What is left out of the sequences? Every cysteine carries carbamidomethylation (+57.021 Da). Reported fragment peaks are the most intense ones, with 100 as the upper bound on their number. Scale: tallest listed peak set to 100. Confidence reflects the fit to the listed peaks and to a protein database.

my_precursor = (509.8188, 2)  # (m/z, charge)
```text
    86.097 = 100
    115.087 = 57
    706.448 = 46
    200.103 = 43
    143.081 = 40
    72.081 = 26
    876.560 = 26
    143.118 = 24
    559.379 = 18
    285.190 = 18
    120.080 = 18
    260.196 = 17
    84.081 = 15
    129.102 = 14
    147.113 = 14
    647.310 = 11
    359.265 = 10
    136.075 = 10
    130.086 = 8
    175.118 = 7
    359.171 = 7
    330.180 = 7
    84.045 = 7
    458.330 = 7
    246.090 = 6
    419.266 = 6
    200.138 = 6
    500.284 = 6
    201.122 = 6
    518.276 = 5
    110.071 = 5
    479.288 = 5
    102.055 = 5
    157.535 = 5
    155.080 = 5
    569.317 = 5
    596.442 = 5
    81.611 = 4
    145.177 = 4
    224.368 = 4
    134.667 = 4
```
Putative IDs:
#1 AAGLFTVVLK, probability 99%
Modified residues: none; Chemical formula: C49H83N11O12; Theoretical neutral mass: 1017.6223 Da; Precursor error: +0.8 ppm; Share of listed intensity explained: 73%; Bonds covered: 8 of 9; Source protein: Penicillin-binding protein 1 (BATR1942_02680, A0ABN3Z7L4); Location: 632-641; Neutral mass: 1017.623 Da; Residues whose order the peaks leave open: none
Ion assignments: 72.081 is imm(V), 84.081 is imm(K-NH3), 86.097 is imm(L/I), 115.087 is a(2)+, 120.080 is imm(F), 129.102 is y(1)-H2O+, 130.086 is y(1)-NH3+, 143.081 is b(2)+, 147.113 is y(1)+, 200.103 is b(3)+, 201.122 is int(TV), 260.196 is y(2)+, 359.265 is y(3)+, 458.330 is y(4)+, 559.379 is y(5)+, 706.448 is y(6)+, 876.560 is y(8)+

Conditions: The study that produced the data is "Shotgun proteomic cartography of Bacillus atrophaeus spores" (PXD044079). The analysed material came from Bacillus atrophaeus ATCC 9372. Recorded for this sample: strain: ATCC 9372; material: spores; extract: SDS-PAGE single band, trypsin digest. The digest was prepared with trypsin. Tandem mass spectra were obtained on Q Exactive HF.